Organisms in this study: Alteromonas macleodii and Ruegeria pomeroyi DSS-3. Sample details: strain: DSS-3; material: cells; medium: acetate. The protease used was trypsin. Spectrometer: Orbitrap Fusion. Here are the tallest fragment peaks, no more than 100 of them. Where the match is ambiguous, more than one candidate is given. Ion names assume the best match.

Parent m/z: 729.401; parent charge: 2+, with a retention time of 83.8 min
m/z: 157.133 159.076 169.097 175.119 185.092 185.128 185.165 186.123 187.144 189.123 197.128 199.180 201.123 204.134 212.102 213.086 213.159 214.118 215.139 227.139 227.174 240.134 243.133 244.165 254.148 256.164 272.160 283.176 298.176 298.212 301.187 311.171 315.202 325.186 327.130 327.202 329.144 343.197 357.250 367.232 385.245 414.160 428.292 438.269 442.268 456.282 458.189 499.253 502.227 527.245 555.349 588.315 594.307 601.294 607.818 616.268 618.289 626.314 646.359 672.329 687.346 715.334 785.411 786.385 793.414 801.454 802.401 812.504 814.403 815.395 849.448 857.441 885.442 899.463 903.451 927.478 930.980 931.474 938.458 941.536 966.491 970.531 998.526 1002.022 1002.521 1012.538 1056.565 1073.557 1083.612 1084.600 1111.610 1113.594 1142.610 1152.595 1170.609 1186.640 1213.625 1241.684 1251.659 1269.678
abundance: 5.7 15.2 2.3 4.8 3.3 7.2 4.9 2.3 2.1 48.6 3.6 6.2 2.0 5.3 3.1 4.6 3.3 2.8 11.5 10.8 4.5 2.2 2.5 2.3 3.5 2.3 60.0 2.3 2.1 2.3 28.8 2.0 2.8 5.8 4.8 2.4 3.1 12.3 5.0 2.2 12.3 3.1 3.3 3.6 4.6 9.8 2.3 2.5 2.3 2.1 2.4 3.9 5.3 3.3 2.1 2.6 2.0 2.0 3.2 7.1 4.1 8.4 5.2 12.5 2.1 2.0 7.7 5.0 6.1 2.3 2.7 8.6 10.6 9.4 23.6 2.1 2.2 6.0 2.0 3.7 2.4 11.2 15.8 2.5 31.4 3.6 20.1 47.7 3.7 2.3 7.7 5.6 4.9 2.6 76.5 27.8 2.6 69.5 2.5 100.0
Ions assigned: y2 +IG at 189.123 | y8 at 802.401 | y9 +T at 903.451 | y10 +V at 1002.521 | y11 +A at 1073.557 | y12 +I at 1186.640 | b2 +SA at 159.076 | b3 +I at 272.160 | b4 +I at 385.245 | b5 +A at 456.282 | b6 +V at 555.349 | b8 +TR at 812.504 | b9 +E at 941.536 | b10 +D at 1056.565 | b11 +G at 1113.594 | b12 +G at 1170.609 | b13 +V at 1269.678 | y4-H2O at 327.202 | y6-H2O at 499.253 | y9-H2O at 885.442 | b3-H2O at 254.148 | b4-H2O at 367.232 | b5-H2O at 438.269 | b12-H2O at 1152.595 | b13-H2O at 1251.659 | a3 at 244.165 | a4 at 357.250 | a12 at 1142.610 | a13 at 1241.684 | int AI-CO at 157.133 | int AI at 185.128 | int VI-CO at 185.165 | int II-CO at 199.180 | int VT at 201.123 | int VI at 213.159 | int GGV at 214.118 | int II at 227.174 | int AII at 298.212 | int DGGV at 329.144 | int TRED at 502.227
Peptide: SAIIAVTREDGGVIG
Probability correct: 0.99
Molecular formula: C62H108N18O22; Theoretical neutral mass: 1456.7886 Da; Explained intensity: 69%; Cleavages seen: 12 of 14; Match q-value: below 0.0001; From protein: Twin-arginine translocation pathway signal sequence domain protein (SPO1860, Q5LSA8); Protein positions: 613-627